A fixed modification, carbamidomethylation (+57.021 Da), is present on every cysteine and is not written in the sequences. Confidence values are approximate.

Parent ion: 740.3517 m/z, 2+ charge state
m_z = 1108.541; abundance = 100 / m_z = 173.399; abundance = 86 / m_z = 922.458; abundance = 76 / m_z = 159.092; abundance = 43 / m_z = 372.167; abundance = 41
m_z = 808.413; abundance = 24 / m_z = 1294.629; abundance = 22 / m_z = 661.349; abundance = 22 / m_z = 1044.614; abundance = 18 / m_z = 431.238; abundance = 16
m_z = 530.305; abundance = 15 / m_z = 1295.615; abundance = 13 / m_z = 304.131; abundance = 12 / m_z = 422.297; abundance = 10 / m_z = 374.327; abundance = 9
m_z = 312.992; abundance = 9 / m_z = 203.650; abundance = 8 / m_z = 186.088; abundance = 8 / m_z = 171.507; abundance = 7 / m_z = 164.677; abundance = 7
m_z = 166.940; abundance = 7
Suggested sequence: NAWWNFMVQQR
Reliability: confident
Modifications: none
Formula: C68H94N20O16S
Intensity explained: 66%
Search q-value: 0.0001
Organism: Ferrimicrobium acidiphilum
Neutral mass: 1478.689 Da
Fragment matches:
m_z = 1108.541; abundance = 100; id = y8 / m_z = 173.399; abundance = 86; id = ? / m_z = 922.458; abundance = 76; id = y7 / m_z = 159.092; abundance = 43; id = Imm-W / m_z = 372.167; abundance = 41; id = b3
m_z = 808.413; abundance = 24; id = y6 / m_z = 1294.629; abundance = 22; id = y9 / m_z = 661.349; abundance = 22; id = y5 / m_z = 1044.614; abundance = 18; id = ? / m_z = 431.238; abundance = 16; id = y3
m_z = 530.305; abundance = 15; id = y4 / m_z = 1295.615; abundance = 13; id = ? / m_z = 304.131; abundance = 12; id = ? / m_z = 422.297; abundance = 10; id = ? / m_z = 374.327; abundance = 9; id = ?
m_z = 312.992; abundance = 9; id = ? / m_z = 203.650; abundance = 8; id = ? / m_z = 186.088; abundance = 8; id = b2 / m_z = 171.507; abundance = 7; id = ? / m_z = 164.677; abundance = 7; id = ?
m_z = 166.940; abundance = 7; id = ?

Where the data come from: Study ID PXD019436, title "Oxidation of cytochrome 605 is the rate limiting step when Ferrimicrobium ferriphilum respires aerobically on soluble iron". The sample was taken from Ferrimicrobium acidiphilum DSM 19497. Experimental condition: run type: fraction series; strain: DSM 19497; material: cells; fraction: basic reverse phase fraction 05. Enzymatic digestion was performed using trypsin. Peptides were fragmented with HCD and the spectra were recorded on Orbitrap Fusion.